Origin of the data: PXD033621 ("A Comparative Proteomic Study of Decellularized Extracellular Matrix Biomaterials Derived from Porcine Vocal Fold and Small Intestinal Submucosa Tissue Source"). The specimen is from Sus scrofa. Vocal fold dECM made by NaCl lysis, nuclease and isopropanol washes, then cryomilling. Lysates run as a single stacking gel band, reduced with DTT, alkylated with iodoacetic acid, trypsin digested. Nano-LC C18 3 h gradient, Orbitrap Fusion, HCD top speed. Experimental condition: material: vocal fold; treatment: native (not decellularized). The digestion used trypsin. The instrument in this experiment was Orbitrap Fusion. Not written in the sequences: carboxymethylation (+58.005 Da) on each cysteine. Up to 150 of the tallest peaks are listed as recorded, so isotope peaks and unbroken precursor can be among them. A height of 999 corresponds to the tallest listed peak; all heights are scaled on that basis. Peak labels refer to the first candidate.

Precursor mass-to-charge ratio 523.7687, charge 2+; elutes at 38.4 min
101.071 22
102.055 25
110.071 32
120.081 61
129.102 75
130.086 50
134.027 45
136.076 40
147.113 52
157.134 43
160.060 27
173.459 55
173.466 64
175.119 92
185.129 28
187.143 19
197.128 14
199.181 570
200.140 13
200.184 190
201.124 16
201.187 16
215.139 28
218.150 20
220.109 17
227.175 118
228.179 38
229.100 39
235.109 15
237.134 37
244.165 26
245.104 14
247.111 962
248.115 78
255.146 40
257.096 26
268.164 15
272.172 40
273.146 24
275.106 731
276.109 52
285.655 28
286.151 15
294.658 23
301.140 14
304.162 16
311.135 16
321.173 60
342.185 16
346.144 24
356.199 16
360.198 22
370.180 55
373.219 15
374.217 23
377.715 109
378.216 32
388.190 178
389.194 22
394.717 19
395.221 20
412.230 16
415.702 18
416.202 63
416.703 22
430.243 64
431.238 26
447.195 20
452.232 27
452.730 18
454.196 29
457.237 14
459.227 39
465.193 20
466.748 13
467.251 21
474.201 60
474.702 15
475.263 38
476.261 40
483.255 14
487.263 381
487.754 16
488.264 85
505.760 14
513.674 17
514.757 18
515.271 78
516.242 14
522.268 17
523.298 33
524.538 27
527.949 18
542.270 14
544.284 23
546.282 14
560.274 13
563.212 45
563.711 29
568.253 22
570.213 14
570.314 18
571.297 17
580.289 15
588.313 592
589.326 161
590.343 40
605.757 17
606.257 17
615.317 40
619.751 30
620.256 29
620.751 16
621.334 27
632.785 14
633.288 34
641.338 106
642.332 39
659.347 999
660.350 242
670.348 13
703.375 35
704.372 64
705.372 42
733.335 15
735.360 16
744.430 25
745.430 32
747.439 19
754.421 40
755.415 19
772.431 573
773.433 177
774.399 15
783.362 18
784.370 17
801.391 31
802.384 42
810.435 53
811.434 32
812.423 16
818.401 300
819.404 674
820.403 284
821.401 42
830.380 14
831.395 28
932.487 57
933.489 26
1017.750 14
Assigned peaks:
a1	134.027
int. IA-28	157.134
y1	175.119
int. IA	185.129
int. LI-28	199.181
int. LI-28 M+1	200.184
int. LI-28 M+2	201.187
int. LI	227.175
int. LI M+1	228.179
a2	247.111
a2 M+1	248.115
y2-17	255.146
b2-18	257.096
y2	272.172
b2	275.106
b2 M+1	276.109
y6-18(2+)	285.655
y6(2+)	294.658
y7-18(2+)	321.173
a3	360.198
b3-18	370.180
y3	373.219
y8-18(2+)	377.715
y8-18(2+) M+1	378.216
b3	388.190
b3 M+1	389.194
y4-18	412.230
y4	430.243
b4	459.227
y5	487.263
y5 M+1	488.264
b5-18	542.270
b5	560.274
y6	588.313
y7-18	641.338
y7	659.347
y7 M+1	660.350
y8-18	754.421
y8	772.431
y8 M+1	773.433
Match: CLIATGGTPR
Confidence: secure, 99%
Calculated mass: 1045.5226 Da; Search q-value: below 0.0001; Source protein: Apoptosis-inducing factor 1, mitochondrial (AIFM1, A0A5G2QQE8); Residues the ladder does not order: C1-L2